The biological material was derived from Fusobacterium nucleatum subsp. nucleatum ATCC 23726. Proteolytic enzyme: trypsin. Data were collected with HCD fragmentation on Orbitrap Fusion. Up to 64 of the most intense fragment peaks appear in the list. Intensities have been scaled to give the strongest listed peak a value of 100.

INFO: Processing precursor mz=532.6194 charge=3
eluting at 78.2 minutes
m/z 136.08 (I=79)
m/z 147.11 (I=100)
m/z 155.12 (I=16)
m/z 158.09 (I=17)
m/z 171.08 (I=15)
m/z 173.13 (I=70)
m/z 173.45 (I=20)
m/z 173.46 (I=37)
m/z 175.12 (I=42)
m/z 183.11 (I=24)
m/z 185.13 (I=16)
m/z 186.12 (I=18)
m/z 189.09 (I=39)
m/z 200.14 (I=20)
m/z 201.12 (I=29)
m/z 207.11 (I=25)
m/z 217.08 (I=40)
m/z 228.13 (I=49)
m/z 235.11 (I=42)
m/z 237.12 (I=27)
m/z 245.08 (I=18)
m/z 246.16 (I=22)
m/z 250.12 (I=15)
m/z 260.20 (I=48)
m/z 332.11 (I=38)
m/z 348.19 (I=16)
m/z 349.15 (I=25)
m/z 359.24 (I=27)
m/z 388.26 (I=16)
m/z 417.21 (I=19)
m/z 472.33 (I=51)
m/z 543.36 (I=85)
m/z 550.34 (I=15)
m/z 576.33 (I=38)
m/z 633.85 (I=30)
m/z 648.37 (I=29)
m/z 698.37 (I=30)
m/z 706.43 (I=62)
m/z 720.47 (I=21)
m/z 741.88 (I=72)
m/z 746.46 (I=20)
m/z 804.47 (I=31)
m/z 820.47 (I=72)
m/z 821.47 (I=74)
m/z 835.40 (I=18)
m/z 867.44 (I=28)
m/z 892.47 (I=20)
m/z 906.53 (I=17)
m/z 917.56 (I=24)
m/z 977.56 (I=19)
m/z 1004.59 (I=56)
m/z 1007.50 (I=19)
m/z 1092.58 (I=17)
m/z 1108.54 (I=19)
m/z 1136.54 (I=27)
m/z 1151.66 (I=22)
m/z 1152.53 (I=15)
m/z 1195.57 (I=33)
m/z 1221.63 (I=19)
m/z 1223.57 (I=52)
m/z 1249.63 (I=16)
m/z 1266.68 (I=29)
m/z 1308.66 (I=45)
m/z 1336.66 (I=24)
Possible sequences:
  LSEDFSIRPYGALK	0.99
Elemental formula: C73H114N18O22
Calculated monoisotopic mass: 1594.8355 Da
Share of listed intensity explained: 39%
Matched peaks: 136.08: imm. Y | 147.11: y1 | 173.13: a2 | 183.11: b2-H2O | 201.12: b2 | 260.20: y2 | 332.11: int SED | 348.19: int FSI | 388.26: y4 | 576.33: y10++ | 633.85: y11++ | 648.37: y6 | 698.37: y12++ | 741.88: y13++ | 917.56: y8 | 1004.59: y9 | 1151.66: y10 | 1266.68: y11 | 1308.66: a12 | 1336.66: b12